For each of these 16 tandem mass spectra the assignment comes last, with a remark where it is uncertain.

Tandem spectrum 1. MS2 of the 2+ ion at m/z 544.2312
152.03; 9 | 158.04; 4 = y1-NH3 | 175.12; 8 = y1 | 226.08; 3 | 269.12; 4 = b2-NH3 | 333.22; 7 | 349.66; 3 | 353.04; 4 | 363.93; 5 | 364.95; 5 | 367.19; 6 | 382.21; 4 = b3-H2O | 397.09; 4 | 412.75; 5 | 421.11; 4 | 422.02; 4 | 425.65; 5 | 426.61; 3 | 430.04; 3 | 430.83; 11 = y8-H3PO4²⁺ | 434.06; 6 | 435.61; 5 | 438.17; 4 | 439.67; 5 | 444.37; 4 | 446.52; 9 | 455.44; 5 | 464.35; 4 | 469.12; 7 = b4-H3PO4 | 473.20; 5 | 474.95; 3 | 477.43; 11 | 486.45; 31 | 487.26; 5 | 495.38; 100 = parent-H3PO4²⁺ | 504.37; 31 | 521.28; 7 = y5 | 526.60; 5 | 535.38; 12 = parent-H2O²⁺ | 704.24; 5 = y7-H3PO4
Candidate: ERNS[+79.9663]SGTTR (prob. 0.65) or ERNSS[+79.9663]GTTR (prob. 0.25)

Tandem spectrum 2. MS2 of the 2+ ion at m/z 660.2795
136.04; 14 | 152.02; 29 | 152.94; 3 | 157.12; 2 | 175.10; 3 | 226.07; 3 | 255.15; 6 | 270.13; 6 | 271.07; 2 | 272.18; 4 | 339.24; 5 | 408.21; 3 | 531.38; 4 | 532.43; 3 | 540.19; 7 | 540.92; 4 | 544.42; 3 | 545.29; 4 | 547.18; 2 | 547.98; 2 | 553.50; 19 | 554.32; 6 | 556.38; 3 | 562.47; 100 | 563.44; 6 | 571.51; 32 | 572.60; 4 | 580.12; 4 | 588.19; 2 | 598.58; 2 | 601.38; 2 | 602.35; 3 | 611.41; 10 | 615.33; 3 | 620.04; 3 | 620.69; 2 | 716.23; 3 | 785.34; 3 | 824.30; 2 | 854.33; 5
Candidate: none found

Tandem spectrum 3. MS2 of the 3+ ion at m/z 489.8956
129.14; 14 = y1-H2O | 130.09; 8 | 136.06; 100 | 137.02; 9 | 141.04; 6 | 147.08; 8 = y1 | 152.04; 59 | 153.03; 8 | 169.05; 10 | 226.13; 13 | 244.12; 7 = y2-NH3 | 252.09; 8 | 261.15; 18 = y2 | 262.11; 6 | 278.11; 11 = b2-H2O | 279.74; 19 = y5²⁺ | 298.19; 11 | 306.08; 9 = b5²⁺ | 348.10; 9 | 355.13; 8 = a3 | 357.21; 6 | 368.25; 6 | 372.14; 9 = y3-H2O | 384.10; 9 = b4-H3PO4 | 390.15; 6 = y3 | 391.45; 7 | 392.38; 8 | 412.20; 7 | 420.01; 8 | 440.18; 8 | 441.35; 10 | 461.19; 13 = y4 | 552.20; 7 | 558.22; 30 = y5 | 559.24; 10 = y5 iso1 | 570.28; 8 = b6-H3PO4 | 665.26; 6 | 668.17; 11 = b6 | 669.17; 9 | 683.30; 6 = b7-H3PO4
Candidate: KS[+79.9663]SVEGLEPAENK (prob. 0.60) or KSS[+79.9663]VEGLEPAENK (prob. 0.40)

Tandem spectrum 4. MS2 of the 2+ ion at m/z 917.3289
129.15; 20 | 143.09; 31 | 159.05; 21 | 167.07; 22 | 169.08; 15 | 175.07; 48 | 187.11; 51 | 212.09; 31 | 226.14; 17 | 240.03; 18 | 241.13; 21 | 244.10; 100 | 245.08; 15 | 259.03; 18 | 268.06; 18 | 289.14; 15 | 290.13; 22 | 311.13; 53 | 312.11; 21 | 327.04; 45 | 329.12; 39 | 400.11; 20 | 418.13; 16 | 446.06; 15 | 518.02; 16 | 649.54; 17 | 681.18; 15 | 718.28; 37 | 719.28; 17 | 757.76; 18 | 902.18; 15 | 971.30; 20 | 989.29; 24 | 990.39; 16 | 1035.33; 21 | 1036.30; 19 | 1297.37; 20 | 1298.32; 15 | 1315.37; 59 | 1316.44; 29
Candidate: unknown

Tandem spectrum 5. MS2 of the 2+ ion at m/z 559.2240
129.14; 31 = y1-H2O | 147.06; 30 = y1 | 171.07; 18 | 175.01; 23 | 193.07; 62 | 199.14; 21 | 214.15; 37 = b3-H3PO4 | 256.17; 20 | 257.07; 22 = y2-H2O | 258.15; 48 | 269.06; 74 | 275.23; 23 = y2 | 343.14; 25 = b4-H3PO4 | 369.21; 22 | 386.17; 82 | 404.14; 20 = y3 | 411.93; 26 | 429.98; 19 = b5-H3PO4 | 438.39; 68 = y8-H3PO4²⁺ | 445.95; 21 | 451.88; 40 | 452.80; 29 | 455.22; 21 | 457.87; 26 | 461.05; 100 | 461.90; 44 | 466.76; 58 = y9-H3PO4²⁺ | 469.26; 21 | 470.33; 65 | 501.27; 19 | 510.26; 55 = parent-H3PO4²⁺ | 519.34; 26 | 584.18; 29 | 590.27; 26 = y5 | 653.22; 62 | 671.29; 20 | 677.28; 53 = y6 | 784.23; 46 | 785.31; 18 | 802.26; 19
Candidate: SGS[+79.9663]ESSVEQK (prob. 0.90)
Precursor mass error: -0.1 ppm
Matched intensity: 32%
Cleavages seen: 5 of 9

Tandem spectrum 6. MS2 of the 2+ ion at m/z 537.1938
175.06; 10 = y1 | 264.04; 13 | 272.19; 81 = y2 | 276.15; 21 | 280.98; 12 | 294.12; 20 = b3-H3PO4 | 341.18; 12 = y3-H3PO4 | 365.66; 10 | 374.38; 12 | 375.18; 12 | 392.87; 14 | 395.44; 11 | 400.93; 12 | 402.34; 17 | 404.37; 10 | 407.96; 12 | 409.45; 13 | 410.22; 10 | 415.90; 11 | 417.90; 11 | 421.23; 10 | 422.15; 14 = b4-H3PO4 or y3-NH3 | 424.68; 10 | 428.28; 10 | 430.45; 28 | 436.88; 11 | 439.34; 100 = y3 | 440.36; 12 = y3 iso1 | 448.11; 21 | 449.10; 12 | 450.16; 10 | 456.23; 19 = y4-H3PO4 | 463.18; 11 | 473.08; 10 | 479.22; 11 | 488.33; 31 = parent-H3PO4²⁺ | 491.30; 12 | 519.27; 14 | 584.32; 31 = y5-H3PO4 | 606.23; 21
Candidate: S[+79.9663]SHKDS[+79.9663]PR (prob. 0.55) or SS[+79.9663]HKDS[+79.9663]PR (prob. 0.40)

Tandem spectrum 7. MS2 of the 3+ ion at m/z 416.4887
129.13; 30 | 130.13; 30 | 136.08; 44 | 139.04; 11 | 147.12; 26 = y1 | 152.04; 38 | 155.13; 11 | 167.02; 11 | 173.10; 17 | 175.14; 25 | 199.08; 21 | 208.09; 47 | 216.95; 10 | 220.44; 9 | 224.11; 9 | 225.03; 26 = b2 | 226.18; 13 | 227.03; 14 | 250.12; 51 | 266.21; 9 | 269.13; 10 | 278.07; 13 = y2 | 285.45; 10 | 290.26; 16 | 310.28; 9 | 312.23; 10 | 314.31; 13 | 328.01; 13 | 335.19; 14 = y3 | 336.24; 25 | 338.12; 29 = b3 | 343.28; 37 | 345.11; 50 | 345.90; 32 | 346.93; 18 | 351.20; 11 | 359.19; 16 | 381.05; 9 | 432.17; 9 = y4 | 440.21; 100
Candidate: HSLS[+79.9663]GSS[+79.9663]PGMK (prob. 0.45) or HSLSGS[+79.9663]S[+79.9663]PGMK (prob. 0.30) or HSLS[+79.9663]GS[+79.9663]SPGMK (prob. 0.15)

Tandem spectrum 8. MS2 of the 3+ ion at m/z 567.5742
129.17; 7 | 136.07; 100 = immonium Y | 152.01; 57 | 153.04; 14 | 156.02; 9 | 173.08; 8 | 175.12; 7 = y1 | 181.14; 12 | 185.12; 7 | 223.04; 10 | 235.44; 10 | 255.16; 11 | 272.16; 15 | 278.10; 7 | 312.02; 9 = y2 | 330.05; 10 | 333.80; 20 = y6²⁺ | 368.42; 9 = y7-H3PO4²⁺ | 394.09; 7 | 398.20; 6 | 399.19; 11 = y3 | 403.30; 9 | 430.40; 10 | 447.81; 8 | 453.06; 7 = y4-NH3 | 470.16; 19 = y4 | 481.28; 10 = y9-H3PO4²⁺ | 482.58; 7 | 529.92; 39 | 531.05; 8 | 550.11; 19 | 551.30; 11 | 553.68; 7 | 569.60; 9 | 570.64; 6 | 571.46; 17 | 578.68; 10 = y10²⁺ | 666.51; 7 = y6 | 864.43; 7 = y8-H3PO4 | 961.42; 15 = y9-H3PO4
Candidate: IS[+79.9663]YTPPES[+79.9663]PVASHR (prob. 0.50) or ISYT[+79.9663]PPES[+79.9663]PVASHR (prob. 0.50)

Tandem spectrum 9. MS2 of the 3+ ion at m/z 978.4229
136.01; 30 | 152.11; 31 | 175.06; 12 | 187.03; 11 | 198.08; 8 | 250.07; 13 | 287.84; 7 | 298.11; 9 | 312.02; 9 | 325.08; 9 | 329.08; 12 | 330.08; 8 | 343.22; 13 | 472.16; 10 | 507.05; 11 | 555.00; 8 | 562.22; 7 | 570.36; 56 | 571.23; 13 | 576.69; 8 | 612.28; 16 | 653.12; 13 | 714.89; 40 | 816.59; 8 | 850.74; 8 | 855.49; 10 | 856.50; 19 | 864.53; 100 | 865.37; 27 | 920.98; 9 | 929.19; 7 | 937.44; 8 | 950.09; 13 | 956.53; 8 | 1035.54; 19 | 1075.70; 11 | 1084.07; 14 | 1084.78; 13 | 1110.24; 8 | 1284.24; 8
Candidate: none found

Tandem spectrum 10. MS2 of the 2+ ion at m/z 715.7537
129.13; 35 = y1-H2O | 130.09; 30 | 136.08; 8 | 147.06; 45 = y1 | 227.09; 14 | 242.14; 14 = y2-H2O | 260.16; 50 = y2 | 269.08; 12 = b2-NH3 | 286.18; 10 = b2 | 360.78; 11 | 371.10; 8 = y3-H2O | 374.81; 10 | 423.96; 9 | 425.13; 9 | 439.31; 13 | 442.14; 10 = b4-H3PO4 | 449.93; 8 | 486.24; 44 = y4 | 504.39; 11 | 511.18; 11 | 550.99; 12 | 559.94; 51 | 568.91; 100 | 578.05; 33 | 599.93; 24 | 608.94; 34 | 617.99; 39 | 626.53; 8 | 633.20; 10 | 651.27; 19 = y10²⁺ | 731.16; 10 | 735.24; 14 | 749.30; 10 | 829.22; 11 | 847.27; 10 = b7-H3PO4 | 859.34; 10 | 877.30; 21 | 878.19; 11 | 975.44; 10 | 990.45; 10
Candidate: ERSS[+79.9663]S[+79.9663]AS[+79.9663]PELK (prob. 0.50) or ERS[+79.9663]SS[+79.9663]AS[+79.9663]PELK (prob. 0.35) or ERS[+79.9663]S[+79.9663]SAS[+79.9663]PELK (prob. 0.10)

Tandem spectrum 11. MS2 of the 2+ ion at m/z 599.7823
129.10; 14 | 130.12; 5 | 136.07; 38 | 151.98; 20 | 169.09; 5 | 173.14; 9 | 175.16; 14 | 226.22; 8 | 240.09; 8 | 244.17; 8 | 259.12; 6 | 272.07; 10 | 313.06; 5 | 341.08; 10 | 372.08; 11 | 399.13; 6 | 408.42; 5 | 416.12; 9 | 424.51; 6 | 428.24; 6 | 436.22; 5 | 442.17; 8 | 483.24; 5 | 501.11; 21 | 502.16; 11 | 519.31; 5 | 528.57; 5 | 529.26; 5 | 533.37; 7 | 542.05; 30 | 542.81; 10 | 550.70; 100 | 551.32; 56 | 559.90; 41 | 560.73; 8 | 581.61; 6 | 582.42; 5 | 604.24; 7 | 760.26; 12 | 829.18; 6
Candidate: no reliable match

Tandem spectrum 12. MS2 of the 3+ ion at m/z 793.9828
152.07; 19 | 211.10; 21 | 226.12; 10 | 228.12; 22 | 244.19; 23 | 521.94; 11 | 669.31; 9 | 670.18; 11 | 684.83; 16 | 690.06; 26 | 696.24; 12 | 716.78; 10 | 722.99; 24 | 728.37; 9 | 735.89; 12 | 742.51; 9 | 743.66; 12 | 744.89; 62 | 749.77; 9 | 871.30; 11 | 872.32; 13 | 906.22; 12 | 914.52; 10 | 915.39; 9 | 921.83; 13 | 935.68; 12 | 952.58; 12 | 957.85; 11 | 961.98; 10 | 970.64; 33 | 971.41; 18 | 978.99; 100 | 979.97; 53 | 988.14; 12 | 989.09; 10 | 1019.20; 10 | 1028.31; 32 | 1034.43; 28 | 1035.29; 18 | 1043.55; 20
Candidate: no confident match

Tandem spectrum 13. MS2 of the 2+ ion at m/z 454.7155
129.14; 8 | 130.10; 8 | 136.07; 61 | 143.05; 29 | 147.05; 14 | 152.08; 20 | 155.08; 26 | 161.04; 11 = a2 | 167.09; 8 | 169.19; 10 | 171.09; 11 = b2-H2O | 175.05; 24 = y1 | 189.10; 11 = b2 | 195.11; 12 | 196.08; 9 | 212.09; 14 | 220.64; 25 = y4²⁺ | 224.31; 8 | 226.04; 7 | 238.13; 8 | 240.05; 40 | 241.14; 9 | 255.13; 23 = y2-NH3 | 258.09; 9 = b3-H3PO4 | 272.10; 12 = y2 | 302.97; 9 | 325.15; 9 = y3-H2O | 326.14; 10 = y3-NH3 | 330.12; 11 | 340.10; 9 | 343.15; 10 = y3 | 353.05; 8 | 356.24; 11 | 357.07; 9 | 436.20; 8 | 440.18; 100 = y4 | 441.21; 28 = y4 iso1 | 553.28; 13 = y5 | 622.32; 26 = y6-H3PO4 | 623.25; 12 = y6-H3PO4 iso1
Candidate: STS[+79.9663]LPAPR (prob. 0.75) or S[+79.9663]TSLPAPR (prob. 0.15) or ST[+79.9663]SLPAPR (prob. 0.10)

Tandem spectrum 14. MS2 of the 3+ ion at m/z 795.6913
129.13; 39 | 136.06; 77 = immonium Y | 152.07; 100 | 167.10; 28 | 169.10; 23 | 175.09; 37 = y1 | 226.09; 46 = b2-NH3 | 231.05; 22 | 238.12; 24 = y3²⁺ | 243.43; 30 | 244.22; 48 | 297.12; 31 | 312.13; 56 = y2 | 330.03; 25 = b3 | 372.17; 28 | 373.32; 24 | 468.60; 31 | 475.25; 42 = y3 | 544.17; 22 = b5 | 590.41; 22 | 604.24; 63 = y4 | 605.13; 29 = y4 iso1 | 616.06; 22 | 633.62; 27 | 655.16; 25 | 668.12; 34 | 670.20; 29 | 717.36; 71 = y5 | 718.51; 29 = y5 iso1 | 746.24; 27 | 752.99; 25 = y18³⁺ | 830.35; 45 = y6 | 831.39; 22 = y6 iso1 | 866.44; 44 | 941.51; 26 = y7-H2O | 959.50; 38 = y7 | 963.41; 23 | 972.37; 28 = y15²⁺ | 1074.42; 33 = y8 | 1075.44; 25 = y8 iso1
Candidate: KNSITEIS[+79.9663]DNEDELLEYHR (prob. 0.45) or KNSIT[+79.9663]EISDNEDELLEYHR (prob. 0.30) or KNS[+79.9663]ITEISDNEDELLEYHR (prob. 0.20)

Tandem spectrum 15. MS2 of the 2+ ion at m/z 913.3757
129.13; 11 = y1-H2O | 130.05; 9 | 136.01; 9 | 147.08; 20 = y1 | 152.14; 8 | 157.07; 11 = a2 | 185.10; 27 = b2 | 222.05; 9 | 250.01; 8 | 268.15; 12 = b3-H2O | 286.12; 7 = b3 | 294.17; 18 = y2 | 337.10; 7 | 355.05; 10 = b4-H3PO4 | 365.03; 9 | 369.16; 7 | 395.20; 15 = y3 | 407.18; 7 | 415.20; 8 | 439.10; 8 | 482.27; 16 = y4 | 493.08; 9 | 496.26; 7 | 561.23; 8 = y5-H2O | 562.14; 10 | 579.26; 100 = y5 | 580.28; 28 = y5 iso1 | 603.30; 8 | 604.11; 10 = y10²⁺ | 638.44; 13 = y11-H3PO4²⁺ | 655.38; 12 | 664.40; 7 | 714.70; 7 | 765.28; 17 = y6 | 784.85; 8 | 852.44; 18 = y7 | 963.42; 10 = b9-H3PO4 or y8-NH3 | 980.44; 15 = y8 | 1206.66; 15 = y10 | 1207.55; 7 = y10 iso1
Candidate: LATS[+79.9663]S[+79.9663]PEQSWPSTFK (prob. 0.75) or LAT[+79.9663]SS[+79.9663]PEQSWPSTFK (prob. 0.20)

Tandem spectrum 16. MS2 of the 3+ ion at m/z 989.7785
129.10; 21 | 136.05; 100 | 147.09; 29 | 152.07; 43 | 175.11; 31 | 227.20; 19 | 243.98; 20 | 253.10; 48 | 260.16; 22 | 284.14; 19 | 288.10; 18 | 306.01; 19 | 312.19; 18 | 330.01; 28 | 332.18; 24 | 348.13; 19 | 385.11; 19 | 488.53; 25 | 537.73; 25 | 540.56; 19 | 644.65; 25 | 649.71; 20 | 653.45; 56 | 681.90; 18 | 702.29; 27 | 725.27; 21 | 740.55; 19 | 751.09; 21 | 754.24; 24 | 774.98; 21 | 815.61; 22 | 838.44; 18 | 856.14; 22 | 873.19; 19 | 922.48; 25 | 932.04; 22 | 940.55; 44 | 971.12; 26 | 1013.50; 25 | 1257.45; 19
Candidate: none found

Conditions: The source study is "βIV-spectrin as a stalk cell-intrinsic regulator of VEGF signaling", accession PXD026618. This one is from Mus musculus. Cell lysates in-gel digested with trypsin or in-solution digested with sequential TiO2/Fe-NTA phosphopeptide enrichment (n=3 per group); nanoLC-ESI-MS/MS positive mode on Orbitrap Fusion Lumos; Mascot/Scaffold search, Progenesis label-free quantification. The data come from Orbitrap Fusion Lumos. Fragment m/z values are accurate only to about 0.5.